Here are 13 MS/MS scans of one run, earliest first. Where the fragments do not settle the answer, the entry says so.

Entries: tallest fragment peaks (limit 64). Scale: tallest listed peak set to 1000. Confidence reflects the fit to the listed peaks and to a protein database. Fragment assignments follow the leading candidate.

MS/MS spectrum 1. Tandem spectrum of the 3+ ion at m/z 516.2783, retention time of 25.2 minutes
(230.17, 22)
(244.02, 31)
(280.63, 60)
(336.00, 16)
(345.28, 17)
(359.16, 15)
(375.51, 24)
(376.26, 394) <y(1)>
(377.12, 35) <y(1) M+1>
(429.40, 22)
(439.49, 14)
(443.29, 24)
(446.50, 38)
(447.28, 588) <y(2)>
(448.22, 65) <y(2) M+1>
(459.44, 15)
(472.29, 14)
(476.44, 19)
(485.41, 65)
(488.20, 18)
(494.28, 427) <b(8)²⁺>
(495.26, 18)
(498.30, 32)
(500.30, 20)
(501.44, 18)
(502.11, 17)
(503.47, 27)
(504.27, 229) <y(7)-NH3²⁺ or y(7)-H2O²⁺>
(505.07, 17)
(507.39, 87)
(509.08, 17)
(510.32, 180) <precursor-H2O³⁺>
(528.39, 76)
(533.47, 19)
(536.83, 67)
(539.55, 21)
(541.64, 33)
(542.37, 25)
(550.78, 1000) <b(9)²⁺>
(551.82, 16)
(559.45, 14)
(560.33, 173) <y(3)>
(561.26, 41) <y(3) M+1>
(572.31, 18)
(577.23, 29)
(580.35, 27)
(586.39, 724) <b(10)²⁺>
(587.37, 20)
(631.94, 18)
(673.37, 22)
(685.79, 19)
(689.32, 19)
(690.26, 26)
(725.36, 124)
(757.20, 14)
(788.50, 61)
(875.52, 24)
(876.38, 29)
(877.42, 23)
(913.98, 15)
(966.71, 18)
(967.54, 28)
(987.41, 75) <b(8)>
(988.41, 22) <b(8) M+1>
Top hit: FHHTFSTEIAK[+229.1629] [secure]
PTMs: a TMT 6/10/11-plex tag on K11; Calculated mass: 1545.8143 Da; Precursor error: -0.8 ppm; Share of listed intensity explained: 73%; Bonds covered: 3 of 10; Organism: Homo sapiens; Precursor neutral mass: 1545.813 Da

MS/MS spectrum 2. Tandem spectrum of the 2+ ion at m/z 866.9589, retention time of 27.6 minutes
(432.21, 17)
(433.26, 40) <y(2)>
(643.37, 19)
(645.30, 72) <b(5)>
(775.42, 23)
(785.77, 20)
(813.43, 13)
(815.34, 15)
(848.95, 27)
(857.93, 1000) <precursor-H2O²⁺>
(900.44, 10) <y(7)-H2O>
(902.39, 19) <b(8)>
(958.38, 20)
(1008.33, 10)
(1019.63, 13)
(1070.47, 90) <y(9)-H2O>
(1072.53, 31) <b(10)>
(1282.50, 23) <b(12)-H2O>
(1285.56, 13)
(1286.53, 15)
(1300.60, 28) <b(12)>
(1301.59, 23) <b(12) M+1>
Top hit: [+229.1629]-GLTGSP[+15.9949]GSP[+15.9949]GP[+15.9949]DGK[+229.1629] [uncertain]
Precursor neutral mass: 1731.903 Da

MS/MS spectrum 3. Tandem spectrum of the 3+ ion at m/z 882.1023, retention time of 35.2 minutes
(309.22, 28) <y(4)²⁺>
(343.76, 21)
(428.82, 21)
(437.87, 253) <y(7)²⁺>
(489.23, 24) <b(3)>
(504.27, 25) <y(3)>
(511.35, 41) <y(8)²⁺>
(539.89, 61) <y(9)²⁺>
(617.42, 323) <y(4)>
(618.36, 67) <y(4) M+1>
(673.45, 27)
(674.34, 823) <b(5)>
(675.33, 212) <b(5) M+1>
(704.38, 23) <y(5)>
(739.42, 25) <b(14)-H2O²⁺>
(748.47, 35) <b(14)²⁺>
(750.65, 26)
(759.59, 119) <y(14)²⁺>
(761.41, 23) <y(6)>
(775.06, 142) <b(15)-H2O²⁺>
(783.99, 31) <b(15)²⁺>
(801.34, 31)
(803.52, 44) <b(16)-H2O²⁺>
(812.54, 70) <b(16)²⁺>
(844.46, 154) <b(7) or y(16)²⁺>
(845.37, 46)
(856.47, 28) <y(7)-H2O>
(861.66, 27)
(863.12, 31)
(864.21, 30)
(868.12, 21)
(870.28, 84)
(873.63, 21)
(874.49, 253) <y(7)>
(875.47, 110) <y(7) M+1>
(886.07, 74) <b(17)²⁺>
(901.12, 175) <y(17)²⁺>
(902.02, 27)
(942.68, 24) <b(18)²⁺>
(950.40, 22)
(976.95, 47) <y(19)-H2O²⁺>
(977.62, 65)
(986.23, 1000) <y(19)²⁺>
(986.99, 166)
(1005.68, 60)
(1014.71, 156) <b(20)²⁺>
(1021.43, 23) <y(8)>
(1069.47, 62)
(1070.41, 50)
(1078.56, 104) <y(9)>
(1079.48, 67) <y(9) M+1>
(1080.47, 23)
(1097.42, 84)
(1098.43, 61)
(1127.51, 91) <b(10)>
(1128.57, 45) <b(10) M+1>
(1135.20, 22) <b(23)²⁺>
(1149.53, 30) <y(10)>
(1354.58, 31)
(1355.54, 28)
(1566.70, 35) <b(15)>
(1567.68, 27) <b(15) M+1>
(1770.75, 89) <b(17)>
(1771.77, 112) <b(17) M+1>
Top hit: [+229.1629]-GSDGQP[+15.9949]GP[+15.9949]P[+15.9949]GPP[+15.9949]GTAGFP[+15.9949]GSP[+15.9949]GAK[+229.1629] [favoured]
Precursor neutral mass: 2643.285 Da

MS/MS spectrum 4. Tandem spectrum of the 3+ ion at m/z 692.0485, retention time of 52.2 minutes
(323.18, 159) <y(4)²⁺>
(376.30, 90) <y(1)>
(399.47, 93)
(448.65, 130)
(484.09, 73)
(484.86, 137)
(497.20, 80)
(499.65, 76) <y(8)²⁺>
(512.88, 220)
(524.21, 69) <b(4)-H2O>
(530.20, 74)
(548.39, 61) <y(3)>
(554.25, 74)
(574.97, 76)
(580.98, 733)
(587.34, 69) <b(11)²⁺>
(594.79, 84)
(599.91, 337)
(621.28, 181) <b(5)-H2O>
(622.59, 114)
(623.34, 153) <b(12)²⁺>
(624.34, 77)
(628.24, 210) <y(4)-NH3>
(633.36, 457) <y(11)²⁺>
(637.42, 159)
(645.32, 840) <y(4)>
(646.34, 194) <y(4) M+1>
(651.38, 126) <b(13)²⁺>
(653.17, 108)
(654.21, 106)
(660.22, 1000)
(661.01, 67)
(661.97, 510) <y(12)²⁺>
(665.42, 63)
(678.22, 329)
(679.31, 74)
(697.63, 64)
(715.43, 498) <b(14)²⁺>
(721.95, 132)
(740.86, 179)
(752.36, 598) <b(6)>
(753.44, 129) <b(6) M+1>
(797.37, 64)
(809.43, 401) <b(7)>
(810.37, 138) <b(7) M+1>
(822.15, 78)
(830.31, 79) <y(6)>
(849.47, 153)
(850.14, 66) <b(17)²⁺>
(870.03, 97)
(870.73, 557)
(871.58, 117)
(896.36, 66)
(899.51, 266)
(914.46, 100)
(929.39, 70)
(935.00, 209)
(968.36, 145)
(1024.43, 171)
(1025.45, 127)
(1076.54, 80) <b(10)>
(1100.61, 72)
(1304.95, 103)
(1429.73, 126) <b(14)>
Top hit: [+229.1629]-GPTGPIGPP[+15.9949]GPAGQPGDK[+229.1629] [outside chance]
Precursor neutral mass: 2073.124 Da

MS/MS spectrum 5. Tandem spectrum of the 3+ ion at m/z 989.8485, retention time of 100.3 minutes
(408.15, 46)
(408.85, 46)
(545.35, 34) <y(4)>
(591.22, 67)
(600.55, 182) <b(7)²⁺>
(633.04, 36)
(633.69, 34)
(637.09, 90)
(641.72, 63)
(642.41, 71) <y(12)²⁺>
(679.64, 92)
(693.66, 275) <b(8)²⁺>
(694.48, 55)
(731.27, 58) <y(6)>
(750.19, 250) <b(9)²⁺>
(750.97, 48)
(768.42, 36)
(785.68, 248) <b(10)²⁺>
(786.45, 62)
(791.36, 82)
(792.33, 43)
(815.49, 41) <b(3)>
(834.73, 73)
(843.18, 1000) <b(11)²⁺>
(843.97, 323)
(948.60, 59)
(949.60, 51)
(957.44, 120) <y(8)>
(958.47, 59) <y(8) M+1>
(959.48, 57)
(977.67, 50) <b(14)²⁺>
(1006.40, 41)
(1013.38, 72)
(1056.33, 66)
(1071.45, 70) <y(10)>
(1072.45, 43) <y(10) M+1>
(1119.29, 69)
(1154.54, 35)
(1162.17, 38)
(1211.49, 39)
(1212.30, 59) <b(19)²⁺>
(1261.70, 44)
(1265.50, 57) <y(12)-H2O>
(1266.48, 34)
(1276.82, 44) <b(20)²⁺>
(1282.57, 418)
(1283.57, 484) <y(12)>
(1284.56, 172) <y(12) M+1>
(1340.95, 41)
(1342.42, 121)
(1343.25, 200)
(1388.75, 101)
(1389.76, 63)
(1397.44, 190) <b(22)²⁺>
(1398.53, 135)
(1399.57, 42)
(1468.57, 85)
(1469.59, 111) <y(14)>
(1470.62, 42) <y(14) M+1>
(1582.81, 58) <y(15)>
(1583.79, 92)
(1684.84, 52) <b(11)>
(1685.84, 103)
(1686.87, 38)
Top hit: [+229.1629]-K[+229.1629]IDAAQNWLADPN[+0.9840]GGPEGEEQIR [probable]
PTMs: a TMT 6/10/11-plex tag on the N-terminus, a TMT 6/10/11-plex tag on K1 and deamidation on N13; Calculated mass: 2966.5140 Da; Precursor error: +3.3 ppm; Share of listed intensity explained: 54%; Bonds covered: 13 of 22; Organism: Homo sapiens; Precursor neutral mass: 2966.524 Da

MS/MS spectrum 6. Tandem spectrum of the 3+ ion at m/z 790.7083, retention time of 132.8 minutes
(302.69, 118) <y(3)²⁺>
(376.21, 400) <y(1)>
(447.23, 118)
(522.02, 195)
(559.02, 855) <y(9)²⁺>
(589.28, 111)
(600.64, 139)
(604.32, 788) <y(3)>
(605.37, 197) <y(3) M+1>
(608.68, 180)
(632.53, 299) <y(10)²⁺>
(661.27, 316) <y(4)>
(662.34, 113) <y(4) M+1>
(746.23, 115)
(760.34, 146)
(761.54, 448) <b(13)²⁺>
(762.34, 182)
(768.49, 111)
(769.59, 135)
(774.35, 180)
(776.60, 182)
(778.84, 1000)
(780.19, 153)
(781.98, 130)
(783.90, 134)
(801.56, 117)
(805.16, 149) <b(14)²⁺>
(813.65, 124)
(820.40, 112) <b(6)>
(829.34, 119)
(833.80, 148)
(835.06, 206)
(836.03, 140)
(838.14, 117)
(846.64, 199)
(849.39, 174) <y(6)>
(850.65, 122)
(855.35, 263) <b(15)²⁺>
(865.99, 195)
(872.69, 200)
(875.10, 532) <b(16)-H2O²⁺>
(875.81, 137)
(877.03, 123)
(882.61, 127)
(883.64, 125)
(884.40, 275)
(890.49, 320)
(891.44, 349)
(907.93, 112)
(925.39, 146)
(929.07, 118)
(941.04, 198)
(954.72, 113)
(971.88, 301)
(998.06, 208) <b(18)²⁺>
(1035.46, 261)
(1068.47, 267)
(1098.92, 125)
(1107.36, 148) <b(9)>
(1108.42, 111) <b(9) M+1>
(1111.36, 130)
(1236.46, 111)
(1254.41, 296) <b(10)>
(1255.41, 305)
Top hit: YFAYDC[+57.0215]EASFPGISTGPMK[+229.1629] [probable]
PTMs: carbamidomethylation on C6 and a TMT 6/10/11-plex tag on K19; Calculated mass: 2369.0911 Da; Precursor error: +5.0 ppm; Share of listed intensity explained: 39%; Bonds covered: 8 of 18; Organism: Homo sapiens; Precursor neutral mass: 2369.103 Da

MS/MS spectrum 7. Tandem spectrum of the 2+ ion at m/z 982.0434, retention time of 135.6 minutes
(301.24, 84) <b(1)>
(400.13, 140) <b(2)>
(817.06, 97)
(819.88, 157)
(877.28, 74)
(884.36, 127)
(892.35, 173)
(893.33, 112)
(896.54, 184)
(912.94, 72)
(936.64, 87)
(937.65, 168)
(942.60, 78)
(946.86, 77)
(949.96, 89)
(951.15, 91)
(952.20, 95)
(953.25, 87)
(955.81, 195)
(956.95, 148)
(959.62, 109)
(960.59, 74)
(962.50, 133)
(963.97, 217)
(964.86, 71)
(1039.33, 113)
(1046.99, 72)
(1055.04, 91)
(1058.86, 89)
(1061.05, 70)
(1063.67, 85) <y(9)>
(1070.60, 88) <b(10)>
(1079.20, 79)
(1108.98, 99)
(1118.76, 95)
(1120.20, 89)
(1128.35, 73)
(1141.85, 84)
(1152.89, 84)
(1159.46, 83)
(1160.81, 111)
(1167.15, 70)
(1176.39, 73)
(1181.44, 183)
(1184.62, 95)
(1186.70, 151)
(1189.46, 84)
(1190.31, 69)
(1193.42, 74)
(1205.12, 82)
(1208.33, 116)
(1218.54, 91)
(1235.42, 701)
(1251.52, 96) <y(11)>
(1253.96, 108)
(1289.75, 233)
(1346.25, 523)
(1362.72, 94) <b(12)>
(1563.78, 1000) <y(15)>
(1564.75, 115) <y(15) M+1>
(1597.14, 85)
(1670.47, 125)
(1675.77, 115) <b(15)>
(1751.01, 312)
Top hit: [+229.1629]-AVPSGASTGIYEALELR [uncertain]
Precursor neutral mass: 1962.072 Da

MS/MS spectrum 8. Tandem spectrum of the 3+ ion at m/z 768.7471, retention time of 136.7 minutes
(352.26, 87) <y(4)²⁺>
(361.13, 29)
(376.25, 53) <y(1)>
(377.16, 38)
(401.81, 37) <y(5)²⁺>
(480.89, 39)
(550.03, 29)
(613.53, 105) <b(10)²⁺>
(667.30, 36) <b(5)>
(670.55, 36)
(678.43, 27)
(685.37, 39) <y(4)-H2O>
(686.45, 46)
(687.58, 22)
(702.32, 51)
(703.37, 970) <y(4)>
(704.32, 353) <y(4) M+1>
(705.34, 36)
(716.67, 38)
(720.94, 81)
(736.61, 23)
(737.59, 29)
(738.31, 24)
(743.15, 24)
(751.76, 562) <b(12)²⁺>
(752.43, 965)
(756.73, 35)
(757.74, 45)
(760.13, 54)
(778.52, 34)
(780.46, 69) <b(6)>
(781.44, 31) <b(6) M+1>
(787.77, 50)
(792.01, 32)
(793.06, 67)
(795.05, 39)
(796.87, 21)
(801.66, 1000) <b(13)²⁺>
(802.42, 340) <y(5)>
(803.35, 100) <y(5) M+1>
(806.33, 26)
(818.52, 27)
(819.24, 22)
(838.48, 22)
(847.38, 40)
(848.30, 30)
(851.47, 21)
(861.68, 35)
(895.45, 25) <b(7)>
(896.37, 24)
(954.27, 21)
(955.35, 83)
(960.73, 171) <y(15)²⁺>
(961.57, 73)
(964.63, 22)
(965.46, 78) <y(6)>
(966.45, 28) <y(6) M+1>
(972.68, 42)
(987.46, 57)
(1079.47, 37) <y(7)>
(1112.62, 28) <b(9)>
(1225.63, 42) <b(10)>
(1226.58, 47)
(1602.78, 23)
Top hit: [+229.1629]-PGAIVIDC[+57.0215]GINYVPDDK[+229.1629] [secure]
PTMs: a TMT 6/10/11-plex tag on the N-terminus, carbamidomethylation on C8 and a TMT 6/10/11-plex tag on K17; Calculated mass: 2303.2237 Da; Precursor error: -1.8 ppm; Share of listed intensity explained: 62%; Bonds covered: 10 of 16; Organism: Homo sapiens; Precursor neutral mass: 2303.219 Da

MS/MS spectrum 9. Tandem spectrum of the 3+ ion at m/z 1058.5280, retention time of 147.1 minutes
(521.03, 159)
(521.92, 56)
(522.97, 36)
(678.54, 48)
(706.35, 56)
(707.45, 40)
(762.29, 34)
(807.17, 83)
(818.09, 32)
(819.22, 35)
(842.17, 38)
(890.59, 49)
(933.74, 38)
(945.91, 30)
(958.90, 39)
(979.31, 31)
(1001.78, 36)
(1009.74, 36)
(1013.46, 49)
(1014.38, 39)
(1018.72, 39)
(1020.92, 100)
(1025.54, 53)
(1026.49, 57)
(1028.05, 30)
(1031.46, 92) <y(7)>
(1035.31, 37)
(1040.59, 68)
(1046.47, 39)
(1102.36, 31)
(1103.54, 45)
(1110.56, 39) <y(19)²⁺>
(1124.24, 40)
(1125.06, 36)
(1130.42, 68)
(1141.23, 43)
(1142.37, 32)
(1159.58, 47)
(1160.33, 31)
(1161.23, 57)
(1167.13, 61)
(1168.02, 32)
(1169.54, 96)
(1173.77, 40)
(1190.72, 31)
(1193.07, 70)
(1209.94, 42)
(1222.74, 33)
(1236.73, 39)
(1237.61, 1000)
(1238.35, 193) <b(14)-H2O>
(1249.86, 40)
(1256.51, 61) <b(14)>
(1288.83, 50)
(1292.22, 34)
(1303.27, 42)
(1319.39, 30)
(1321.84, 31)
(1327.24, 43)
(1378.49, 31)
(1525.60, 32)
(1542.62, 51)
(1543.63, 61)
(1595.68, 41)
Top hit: LLEGDGGPNTGGMGAYC[+57.0215]PAPQVSNDLLLK[+229.1629] [favoured]
Precursor neutral mass: 3172.562 Da

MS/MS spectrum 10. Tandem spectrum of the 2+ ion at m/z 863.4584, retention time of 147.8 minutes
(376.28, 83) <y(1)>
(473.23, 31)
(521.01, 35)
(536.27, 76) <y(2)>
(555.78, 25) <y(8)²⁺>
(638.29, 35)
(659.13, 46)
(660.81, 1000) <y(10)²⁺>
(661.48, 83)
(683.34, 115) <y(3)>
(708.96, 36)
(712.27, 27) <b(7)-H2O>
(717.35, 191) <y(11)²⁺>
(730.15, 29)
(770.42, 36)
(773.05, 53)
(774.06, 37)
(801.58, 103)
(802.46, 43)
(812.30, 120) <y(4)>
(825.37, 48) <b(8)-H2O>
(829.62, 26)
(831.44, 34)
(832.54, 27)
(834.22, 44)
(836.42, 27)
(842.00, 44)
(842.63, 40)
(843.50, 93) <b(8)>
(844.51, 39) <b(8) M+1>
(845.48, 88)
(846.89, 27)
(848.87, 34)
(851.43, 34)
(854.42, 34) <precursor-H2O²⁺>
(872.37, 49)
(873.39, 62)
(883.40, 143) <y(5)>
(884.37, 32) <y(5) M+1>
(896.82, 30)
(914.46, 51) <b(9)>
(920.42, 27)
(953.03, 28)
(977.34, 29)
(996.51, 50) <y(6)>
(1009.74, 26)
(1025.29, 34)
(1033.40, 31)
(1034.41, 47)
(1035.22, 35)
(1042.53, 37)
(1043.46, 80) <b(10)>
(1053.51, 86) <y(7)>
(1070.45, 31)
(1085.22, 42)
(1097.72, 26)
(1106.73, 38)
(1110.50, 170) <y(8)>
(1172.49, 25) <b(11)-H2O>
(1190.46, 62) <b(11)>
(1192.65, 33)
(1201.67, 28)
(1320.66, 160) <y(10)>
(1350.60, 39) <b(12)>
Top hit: EYLPIGGLAEFC[+57.0215]K[+229.1629] [secure]
PTMs: carbamidomethylation on C12 and a TMT 6/10/11-plex tag on K13; Calculated mass: 1724.9010 Da; Precursor error: +0.7 ppm; Share of listed intensity explained: 63%; Bonds covered: 10 of 12; Organism: Homo sapiens; Precursor neutral mass: 1724.902 Da

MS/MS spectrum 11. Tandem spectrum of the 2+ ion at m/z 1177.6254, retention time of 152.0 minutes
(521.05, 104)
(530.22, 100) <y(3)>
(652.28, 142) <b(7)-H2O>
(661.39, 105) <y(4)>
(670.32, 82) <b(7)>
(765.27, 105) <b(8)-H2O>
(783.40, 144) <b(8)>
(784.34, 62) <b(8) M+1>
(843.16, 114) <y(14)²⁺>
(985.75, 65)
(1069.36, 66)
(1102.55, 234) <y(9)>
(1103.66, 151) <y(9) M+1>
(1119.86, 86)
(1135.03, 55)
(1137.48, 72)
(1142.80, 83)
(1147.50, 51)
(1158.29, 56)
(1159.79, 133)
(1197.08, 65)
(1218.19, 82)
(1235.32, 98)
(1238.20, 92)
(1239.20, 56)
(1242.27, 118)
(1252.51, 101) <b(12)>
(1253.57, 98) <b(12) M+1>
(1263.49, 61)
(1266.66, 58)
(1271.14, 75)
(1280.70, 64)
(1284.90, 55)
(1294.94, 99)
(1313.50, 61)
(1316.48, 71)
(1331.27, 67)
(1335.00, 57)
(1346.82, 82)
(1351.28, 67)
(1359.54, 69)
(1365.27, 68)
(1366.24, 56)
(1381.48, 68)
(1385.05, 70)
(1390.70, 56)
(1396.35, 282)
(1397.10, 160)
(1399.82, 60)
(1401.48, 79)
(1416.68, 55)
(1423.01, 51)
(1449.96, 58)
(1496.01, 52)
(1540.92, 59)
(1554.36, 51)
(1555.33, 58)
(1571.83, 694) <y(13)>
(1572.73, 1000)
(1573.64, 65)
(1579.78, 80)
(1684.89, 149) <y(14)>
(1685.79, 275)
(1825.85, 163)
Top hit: SGLGELILPENEPGSSIMPGK[+229.1629] [favoured]
Precursor neutral mass: 2353.236 Da

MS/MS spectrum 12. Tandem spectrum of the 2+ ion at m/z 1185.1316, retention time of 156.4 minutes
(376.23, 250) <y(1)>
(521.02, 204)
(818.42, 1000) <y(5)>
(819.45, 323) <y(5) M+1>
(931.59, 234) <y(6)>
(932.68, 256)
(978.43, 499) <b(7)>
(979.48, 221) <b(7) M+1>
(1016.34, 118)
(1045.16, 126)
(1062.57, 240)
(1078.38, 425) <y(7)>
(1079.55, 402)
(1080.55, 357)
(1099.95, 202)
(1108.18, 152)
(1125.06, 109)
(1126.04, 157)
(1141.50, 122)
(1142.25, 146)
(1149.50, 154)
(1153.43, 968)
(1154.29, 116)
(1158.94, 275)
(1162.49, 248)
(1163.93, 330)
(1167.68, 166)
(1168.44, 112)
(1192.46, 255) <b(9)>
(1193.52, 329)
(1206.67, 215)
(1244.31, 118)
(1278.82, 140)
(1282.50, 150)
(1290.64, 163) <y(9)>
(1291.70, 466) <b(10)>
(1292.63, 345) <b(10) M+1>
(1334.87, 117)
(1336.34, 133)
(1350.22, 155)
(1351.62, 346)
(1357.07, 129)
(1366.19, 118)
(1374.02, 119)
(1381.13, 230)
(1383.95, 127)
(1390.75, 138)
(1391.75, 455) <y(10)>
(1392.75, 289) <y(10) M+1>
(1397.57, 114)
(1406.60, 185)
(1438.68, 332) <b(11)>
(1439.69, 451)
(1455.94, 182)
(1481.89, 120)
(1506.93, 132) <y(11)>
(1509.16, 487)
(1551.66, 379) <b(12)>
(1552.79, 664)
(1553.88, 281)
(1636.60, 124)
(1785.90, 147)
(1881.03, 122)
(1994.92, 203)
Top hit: [+229.1629]-AQGFTEDTIVFLPQ[+0.9840]TDK[+229.1629] [probable]
PTMs: a TMT 6/10/11-plex tag on the N-terminus, deamidation on Q14 and a TMT 6/10/11-plex tag on K17; Calculated mass: 2368.2568 Da; Precursor error: -3.4 ppm; Share of listed intensity explained: 35%; Bonds covered: 8 of 16; Organism: Homo sapiens; Precursor neutral mass: 2368.249 Da

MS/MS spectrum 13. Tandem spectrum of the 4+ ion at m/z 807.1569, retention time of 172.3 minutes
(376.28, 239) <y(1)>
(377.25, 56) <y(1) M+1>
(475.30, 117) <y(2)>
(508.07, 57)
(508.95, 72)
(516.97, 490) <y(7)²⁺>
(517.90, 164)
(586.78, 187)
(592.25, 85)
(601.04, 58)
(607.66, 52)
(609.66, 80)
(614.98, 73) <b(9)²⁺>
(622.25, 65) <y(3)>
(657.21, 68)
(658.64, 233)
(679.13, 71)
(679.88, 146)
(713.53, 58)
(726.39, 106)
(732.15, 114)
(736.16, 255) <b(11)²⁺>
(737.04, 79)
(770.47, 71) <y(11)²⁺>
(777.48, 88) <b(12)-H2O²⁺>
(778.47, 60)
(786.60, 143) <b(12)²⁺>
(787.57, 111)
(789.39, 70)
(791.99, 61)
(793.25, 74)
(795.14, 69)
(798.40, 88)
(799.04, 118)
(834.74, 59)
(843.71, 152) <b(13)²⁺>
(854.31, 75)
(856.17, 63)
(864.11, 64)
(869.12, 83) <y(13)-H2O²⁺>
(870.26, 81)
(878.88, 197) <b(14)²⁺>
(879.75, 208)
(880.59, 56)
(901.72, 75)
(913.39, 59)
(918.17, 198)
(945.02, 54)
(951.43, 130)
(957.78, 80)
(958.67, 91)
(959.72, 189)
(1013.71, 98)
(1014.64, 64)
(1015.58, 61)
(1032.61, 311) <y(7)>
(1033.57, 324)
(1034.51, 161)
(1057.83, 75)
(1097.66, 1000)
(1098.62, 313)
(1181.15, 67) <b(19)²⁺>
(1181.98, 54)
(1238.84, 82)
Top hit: [+229.1629]-AYHEQLSVAEITNAC[+57.0215]FEPANQM[+15.9949]VK[+229.1629] with an M+1 precursor [outside chance] / [+229.1629]-AYHEQ[+0.9840]LSVAEITNAC[+57.0215]FEPANQM[+15.9949]VK[+229.1629] [outside chance] / [+229.1629]-AYHEQLSVAEITN[+0.9840]AC[+57.0215]FEPANQM[+15.9949]VK[+229.1629] [outside chance]
Precursor neutral mass: 3224.598 Da (M+1 peak)

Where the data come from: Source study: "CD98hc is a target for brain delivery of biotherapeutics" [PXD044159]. The specimen is from Homo sapiens. Proteins were subjected to digestion with trypsin. Acquisition details: instrument Orbitrap Fusion, fragmentation CID. Fragment tolerance: 0.5 m/z.